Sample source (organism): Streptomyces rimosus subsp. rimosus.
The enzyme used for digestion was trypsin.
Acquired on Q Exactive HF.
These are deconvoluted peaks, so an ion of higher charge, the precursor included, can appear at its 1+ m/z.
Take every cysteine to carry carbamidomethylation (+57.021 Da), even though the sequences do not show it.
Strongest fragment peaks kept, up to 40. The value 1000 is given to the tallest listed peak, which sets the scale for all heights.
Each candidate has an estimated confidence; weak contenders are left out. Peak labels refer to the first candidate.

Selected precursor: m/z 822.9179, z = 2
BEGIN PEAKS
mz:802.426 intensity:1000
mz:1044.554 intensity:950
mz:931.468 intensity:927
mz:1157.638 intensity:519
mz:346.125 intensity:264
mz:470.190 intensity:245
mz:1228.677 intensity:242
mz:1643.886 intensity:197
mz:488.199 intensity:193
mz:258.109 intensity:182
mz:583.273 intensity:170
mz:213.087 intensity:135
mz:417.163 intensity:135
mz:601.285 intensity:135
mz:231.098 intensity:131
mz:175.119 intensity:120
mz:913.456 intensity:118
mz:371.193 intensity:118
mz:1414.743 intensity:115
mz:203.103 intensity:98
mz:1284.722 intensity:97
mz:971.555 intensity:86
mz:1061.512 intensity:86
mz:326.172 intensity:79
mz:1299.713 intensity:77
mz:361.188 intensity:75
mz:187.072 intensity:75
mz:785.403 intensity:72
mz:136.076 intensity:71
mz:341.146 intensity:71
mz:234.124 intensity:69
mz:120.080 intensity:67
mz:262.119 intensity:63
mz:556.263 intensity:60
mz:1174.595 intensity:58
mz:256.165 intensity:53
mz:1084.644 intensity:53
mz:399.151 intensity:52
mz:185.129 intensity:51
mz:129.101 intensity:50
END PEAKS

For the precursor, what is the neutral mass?
1643.821 Da = 2 × (m/z − 1.00728).

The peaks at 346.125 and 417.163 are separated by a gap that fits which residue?
A difference of 71.038 is observed; it matches alanine (A), residue mass 71.037.

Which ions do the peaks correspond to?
{"175.12": "y1 +R", "802.43": "y7", "931.47": "y8 +E", "1044.55": "y9 +I", "1157.64": "y10 +L", "1228.68": "y11 +A", "1299.71": "y12 +A", "1414.74": "y13 +D", "231.10": "b2 +TE", "346.13": "b3 +D", "417.16": "b4 +A", "488.20": "b5 +A", "601.29": "b6 +L", "785.40": "y7-NH3", "913.46": "y8-H2O", "213.09": "b2-H2O", "399.15": "b4-H2O", "470.19": "b5-H2O", "583.27": "b6-H2O", "203.10": "a2", "185.13": "int(AL)", "187.07": "int(DA)", "256.17": "int(AAL)", "258.11": "int(DAA)", "371.19": "int(DAAL)"}

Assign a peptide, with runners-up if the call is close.
TEDAALIEPLSCAVR
Match confidence: 0.99

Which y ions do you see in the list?
y1, y7, y8, y9, y10, y11, y12 and y13.

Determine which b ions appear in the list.
b2, b3, b4, b5 and b6.